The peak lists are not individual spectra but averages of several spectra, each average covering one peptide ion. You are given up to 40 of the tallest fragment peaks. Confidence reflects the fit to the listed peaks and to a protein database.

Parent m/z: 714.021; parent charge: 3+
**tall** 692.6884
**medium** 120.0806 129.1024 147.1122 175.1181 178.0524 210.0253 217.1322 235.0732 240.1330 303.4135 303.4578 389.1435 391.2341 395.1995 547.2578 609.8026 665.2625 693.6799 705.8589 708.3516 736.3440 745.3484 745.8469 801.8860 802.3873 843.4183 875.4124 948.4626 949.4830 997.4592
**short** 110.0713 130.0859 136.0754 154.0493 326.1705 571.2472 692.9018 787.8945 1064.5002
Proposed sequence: RFQDEEVQRDVSIM[Oxidation]PFK (good, 90%)
Modified residues: oxidation on M14 | Calculated mass: 2139.0419 Da | Backbone bonds with an ion: 5 of 16 | Protein: Chaperone protein DnaK (dnaK, P0A6Y8) | Residues: 76-92 | Taxon: Escherichia coli | Residues the ladder does not order: R1-D4, E5-S12, P15-F16
Peak annotations: 120.0806 imm(F), 129.1024 y1-H2O, 130.0859 y1-NH3, 147.1122 y1, 326.1705 y5 2+, 391.2341 y3, 547.2578 b4, 609.8026 y10-H2O 2+, 692.6884 precursor-CH4SO 3+, 708.3516 precursor-NH3 3+, 736.3440 b12-H2O 2+, 745.3484 b12 2+, 745.8469 b12 2+ isotope, 801.8860 b13 2+, 802.3873 b13 2+ isotope, 875.4124 b14 2+, 997.4592 b16 2+

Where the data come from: The sample derives from Escherichia coli. The fragments were produced by HCD.